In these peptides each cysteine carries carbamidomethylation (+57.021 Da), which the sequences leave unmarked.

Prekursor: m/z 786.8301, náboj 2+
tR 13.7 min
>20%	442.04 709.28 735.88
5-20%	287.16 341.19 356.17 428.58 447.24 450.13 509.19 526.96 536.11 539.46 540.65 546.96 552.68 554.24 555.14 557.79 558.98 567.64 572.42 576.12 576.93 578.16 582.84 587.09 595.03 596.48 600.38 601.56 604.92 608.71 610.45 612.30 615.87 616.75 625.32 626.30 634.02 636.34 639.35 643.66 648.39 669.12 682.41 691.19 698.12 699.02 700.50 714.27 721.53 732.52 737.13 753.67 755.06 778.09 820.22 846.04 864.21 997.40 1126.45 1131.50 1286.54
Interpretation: TGQCECQPGITGQH
Confidence: 99%
Close rivals: n/a
Modifications: only the fixed ones
Molecular formula: C61H97N21O24S2
Monoisotopic mass: 1571.6457 Da
Share of listed intensity explained: 41%
Termini: one end was not made by the enzyme
Residues the ladder does not order: T1-Q3, C6-Q7, G12-H14
Fragment annotation:
ion	m/z
b3	287.16
y3	341.19
y4	442.04
b4	447.24
y5	555.14
b5	576.12
y6	612.30
y7-H2O	691.19
y7	709.28
precursor-H2O(2+)	778.09
b7	864.21
y9	997.40
y10	1126.45
b10	1131.50
y11	1286.54

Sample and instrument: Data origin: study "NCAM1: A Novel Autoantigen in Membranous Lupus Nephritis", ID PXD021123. Taxon: Homo sapiens. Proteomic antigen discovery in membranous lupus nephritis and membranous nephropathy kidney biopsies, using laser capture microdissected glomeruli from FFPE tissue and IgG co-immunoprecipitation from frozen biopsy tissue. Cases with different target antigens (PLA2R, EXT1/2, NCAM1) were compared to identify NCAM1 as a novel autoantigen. Proteolytic enzyme: trypsin. Instrument: Orbitrap Fusion Lumos; fragmentation: HCD. MS2 resolution: low (0.5 m/z tolerance).